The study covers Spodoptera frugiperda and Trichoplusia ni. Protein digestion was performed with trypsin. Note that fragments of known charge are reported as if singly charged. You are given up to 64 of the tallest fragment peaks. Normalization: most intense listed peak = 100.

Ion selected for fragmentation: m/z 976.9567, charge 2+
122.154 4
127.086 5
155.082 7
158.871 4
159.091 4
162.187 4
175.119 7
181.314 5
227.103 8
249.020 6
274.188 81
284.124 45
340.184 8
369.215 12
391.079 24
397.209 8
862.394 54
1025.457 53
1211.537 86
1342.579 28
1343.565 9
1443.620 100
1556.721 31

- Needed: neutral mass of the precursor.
  Evaluating 2 × (m/z − 1.00728) gives 1951.899 Da.

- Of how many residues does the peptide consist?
  Peptide length = 17 residues.

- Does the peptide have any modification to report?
  Yes, it is modified: oxidation on W8 and deamidation on N15.

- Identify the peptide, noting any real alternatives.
  GPELLTMW[+15.9949]FGESEAN[+0.9840]VR, 98%

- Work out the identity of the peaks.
  1443.620 y12
1211.537 y10
274.188 y2
862.394 y8
284.124 b3
1556.721 y13
1342.579 y11
369.215 a4
227.103 internal PE
397.209 b4
155.082 b2
175.119 y1
127.086 a2
159.091 W immonium

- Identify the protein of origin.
  vesicle-fusing ATPase (LOC118265900, A0A2H1V392, Spodoptera frugiperda), residues 543 to 559 (shared; other genes: 1).

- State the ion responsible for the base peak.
  The peak at m/z 1443.620 belongs to y12, i.e. the last 12 residues (TMWFGESEANVR), charge 1+.

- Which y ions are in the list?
  y1, y2, y8, y10, y11, y12 and y13.